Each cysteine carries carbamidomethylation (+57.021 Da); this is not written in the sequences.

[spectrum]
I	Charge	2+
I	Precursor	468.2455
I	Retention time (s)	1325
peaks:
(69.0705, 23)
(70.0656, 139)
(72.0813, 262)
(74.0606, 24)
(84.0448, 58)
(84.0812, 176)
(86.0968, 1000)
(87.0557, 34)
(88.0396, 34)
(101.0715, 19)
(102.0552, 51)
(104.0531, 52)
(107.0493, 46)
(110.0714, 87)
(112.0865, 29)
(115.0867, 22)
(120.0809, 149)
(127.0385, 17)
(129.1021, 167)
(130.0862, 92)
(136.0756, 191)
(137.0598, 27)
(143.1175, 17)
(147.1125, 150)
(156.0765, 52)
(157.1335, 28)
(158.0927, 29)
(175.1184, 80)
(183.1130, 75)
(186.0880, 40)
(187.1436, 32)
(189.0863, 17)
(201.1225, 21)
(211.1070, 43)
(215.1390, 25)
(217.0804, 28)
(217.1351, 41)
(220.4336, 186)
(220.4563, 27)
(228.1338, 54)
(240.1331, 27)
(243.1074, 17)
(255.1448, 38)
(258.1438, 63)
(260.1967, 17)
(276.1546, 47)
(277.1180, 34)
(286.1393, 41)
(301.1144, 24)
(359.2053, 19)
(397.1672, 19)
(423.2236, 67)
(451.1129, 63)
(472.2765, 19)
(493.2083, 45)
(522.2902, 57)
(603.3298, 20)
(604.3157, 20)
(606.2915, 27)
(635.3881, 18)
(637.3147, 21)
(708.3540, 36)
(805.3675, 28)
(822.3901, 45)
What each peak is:
147.11 → y1 +K
276.15 → y2 +E
423.22 → y3 +F
522.29 → y4 +V
637.31 → y5 +D
708.35 → y6 +A
822.39 → y7 +N
228.13 → b2 +LN
129.10 → y1-H2O
130.09 → y1-NH3
258.14 → y2-H2O
805.37 → y7-NH3
211.11 → b2-NH3
397.17 → b4-NH3
158.09 → internal NA-CO
186.09 → internal NA
277.12 → internal FE
286.14 → internal ADV
301.11 → internal NAD
72.08 → imm(V)
84.04 → imm(E-H2O)
84.08 → imm(K-NH3)
86.10 → imm(L/I)
87.06 → imm(N)
88.04 → imm(D)
102.06 → imm(E)
120.08 → imm(F)
Assignment: LNADVFEK (confidence 0.99)
PTMs: none
Formula: C42H66N10O14
Precursor error: +0.5 ppm
Explained intensity: 63%
Cleavages seen: 7 of 7
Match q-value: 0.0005
Protein match: Actin-related protein, putative (PF3D7_1422800, Q8ILM5)
Position in protein: 103-110
Organism: Plasmodium falciparum
Order not fixed by the main ion series: none

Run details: The origin of the sample is Plasmodium falciparum 3D7. Sample details: genotype: episomal PfRbx1-myc expression; treatment: Myc-Trap immunoprecipitation; extract: anti-Myc immunoprecipitate eluate. Proteolysis: trypsin. Mass spectrometer: Q Exactive HF. Fragmentation method: HCD.